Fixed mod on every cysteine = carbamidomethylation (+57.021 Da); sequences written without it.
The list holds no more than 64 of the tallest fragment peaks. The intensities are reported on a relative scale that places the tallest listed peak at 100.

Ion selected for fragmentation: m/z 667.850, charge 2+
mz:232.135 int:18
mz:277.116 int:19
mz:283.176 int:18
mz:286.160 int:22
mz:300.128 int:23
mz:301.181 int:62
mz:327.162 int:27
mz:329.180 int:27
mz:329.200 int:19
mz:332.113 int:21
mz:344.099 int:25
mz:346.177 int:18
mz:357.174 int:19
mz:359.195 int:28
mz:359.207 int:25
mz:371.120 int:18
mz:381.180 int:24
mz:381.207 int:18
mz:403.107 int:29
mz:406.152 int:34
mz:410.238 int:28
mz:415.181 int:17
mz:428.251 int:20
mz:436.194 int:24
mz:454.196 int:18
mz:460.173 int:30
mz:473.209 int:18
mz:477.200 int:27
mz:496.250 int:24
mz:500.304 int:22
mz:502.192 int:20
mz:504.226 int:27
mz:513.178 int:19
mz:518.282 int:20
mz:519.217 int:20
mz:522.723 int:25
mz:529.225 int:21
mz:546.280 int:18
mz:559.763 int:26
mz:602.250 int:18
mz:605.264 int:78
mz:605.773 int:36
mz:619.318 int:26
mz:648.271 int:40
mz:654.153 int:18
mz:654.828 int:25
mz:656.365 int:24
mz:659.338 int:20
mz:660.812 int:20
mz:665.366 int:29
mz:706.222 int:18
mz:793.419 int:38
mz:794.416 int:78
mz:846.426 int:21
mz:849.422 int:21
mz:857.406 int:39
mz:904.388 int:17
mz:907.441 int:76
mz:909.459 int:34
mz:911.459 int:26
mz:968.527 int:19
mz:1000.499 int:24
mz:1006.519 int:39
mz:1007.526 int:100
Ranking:
* GTAVVNGAFEEIK (90%)
Mods: none
Theoretical neutral mass: 1333.6878 Da
Share of listed intensity explained: 15%
Bonds covered: 4 of 12
From protein: Peroxiredoxin tpx1 (tpx1, O74887)
Fragment matches: 329.180 [b4+], 410.238 [b5-H2O+], 428.251 [b5+], 518.282 [y4+], 659.338 [precursor-NH3++], 793.419 [y7+], 907.441 [y8+], 1006.519 [y9+]

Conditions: Taxon: Schizosaccharomyces pombe 927. Anti-cMyc immunoprecipitation from mitochondria (Mg2+), short SDS-PAGE migration, Coomassie staining, in-gel trypsin digestion; nanoElute C18 Aurora column 100 min gradient, timsTOF Pro PASEF DDA, m/z 100-1700. The sample: material: mitochondria; extract: anti-cMyc immunoprecipitate. Digestion protease: trypsin. These spectra were measured on timsTOF Pro.